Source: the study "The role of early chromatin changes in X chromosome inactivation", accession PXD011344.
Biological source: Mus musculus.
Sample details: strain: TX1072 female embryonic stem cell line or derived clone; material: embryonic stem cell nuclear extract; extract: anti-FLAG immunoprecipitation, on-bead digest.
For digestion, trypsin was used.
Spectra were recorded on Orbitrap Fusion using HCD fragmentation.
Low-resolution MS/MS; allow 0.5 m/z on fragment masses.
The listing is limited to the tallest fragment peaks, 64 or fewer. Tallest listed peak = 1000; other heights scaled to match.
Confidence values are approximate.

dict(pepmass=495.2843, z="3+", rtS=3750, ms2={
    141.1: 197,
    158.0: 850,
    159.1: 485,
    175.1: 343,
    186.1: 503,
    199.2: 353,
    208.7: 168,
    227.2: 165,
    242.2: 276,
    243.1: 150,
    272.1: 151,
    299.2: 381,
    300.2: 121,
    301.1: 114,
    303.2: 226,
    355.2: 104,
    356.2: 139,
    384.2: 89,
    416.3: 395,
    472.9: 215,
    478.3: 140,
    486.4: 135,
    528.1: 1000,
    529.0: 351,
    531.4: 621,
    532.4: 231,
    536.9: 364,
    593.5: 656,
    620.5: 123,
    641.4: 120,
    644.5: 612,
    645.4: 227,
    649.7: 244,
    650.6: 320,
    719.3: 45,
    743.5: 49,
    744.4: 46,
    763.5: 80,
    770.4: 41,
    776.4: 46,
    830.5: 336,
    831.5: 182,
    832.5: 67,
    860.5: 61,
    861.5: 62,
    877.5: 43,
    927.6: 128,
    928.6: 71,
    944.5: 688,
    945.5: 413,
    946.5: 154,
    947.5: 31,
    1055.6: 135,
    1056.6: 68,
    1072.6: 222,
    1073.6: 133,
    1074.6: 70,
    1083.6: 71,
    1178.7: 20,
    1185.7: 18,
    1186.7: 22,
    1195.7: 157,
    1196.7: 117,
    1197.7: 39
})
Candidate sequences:
  NALLQNWLDIKR, near certain
PTMs: none
Formula: C67H110N20O18
Mass error: +0.3 ppm
Share of listed intensity explained: 62%
Protein match: Inactive tyrosine-protein kinase PEAK1 (Peak1, Q69Z38)
Position in protein: 1677-1688
Measured neutral mass: 1482.831 Da
Stretches of unproven order: N1-A2
Assigned peaks: 158.0 is a2, 159.1 is imm W, 175.1 is y1, 186.1 is b2, 208.7 is y3++, 299.2 is b3, 303.2 is y2, 384.2 is a4, 416.3 is y3, 472.9 is y7++, 531.4 is y4, 532.4 is y4 isotope, 536.9 is y8++, 593.5 is y9++, 644.5 is y5, 645.4 is y5 isotope, 649.7 is y10++, 830.5 is y6, 831.5 is y6 isotope, 927.6 is y7-NH3, 928.6 is y7-NH3 isotope, 944.5 is y7, 945.5 is y7 isotope, 1072.6 is y8, 1073.6 is y8 isotope, 1185.7 is y9